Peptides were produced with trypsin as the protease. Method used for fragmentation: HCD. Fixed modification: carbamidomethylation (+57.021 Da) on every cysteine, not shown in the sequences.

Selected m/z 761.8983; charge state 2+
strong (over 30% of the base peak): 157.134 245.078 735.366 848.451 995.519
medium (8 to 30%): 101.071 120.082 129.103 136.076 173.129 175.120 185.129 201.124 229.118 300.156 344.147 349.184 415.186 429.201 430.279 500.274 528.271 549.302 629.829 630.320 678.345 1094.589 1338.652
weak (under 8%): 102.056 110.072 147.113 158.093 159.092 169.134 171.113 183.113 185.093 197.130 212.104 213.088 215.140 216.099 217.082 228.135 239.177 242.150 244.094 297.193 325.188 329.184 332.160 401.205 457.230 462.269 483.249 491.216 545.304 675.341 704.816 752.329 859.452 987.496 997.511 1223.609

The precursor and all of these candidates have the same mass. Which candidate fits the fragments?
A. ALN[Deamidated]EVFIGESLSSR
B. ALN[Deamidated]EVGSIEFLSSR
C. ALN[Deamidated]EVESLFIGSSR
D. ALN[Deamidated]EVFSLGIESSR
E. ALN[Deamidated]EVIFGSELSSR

A; ALN[Deamidated]EVFIGESLSSR. Number of matched b and y ions: 15 for A, 11 for B, 10 for C, 12 for D and 13 for E.

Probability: 0.99
Labelled peaks: y1+ at 175.120 | y3+ at 349.184 | y4+ at 462.269 | y5+ at 549.302 | y6+ at 678.345 | y7+ at 735.366 | y8+ at 848.451 | y9+ at 995.519 | y10+ at 1094.589 | y12+ at 1338.652 | b2+ at 185.129 | b3+ at 300.156 | b4+ at 429.201 | b5+ at 528.271 | b6+ at 675.341 | y1-NH3+ at 158.093 | y3-NH3+ at 332.160 | a2+ at 157.134 | a4+ at 401.205 | a5+ at 500.274 | int IG at 171.113 | int SL-CO at 173.129 | int SL-H2O at 183.113 | int SL at 201.124 | int ES at 217.082 | int LN[Deamidated] at 229.118 | int N[Deamidated]E at 245.078 | int N[Deamidated]EV at 344.147 | int LN[Deamidated]EV at 457.230 | int N[Deamidated]EVF at 491.216 | immonium E at 102.056 | immonium F at 120.082